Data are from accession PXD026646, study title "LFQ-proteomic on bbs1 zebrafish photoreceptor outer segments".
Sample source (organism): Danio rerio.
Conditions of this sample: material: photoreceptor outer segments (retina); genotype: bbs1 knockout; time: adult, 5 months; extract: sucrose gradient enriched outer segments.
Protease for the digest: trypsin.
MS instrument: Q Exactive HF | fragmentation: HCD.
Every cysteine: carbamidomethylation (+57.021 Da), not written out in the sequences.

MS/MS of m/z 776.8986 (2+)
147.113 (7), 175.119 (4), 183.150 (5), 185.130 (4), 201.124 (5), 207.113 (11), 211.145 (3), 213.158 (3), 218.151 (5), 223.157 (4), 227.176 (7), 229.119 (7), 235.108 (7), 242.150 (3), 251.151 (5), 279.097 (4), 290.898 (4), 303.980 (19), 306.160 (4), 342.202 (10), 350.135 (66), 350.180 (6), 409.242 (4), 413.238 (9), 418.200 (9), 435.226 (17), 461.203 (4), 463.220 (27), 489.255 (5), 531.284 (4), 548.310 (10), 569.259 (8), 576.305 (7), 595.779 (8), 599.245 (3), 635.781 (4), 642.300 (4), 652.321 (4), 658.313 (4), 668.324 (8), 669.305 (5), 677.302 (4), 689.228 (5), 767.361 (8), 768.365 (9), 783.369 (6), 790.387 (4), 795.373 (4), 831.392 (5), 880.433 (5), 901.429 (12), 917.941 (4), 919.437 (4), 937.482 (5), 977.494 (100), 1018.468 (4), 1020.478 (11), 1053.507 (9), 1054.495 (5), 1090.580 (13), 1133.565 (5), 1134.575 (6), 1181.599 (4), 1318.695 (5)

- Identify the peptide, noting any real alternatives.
  AYDLLPIENDVYK (0.99)

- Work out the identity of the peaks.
  147.113 = y1, 183.150 = int(LP-28), 201.124 = int(DL-28), 207.113 = a2, 211.145 = int(LP), 227.176 = int(LL), 229.119 = int(DL), 235.108 = b2, 279.097 = int(YD), 342.202 = int(DLL), 350.135 = b3, 409.242 = y3, 435.226 = a4, 463.220 = b4, 489.255 = y8^2, 548.310 = a5, 569.259 = int(PIEND), 576.305 = b5, 668.324 = int(PIENDV), 767.361 = y6, 880.433 = y7, 977.494 = y8, 1090.580 = y9, 1318.695 = y11